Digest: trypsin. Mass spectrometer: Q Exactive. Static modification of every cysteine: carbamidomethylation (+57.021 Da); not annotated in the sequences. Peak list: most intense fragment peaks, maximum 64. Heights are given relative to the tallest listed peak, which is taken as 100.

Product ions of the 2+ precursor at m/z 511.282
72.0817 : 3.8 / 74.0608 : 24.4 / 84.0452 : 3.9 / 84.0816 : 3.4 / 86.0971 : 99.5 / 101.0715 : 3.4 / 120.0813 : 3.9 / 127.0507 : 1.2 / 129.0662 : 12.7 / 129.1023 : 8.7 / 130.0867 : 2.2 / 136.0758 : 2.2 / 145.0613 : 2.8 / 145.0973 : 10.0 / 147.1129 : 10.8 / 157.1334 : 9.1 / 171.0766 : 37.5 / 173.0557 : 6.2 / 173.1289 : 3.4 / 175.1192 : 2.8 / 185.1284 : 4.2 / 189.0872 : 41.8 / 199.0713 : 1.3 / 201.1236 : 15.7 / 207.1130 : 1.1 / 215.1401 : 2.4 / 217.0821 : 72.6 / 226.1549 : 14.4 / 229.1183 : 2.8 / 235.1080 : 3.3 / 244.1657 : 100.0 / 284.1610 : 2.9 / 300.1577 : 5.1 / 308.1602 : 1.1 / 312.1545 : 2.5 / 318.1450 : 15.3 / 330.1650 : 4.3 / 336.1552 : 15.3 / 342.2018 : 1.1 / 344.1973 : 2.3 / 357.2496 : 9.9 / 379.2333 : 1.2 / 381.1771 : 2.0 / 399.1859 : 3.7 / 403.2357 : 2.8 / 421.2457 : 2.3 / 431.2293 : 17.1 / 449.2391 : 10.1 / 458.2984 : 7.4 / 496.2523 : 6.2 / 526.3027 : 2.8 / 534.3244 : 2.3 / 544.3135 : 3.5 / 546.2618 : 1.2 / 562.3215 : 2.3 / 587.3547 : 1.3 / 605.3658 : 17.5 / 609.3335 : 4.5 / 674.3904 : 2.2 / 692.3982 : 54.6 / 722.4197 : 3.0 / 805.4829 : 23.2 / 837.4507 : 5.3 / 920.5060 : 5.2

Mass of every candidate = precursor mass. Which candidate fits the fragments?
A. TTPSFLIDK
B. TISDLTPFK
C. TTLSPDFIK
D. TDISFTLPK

TDISFTLPK, listed as D. b and y ions with a match: 4 for A, 4 for B, 2 for C and 10 for D.

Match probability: 0.99
Peak annotations: 147.1129: y_1; 244.1657: y_2; 357.2496: y_3; 458.2984: y_4; 605.3658: y_5; 692.3982: y_6; 805.4829: y_7; 920.5060: y_8; 217.0821: b_2; 330.1650: b_3; 129.1023: y_1-H2O; 130.0867: y_1-NH3; 226.1549: y_2-H2O; 587.3547: y_5-H2O; 674.3904: y_6-H2O; 199.0713: b_2-H2O; 312.1545: b_3-H2O; 399.1859: b_4-H2O; 546.2618: b_5-H2O; 74.0608: a_1; 189.0872: a_2; 173.1289: IS-CO internal; 201.1236: IS internal; 207.1130: SF-CO internal; 215.1401: TL internal; 229.1183: DI internal; 235.1080: SF internal; 318.1450: SFT-H2O internal; 336.1552: SFT internal; 449.2391: ISFT internal; 84.0816: immonium K-NH3; 86.0971: immonium L/I; 120.0813: immonium F
Looks chimeric with: ALDLLYTGR (2+), giving 175.1192: y_1; 185.1284: b_2; 300.1577: b_3; 496.2523: y_4; 609.3335: y_5; 722.4197: y_6; 837.4507: y_7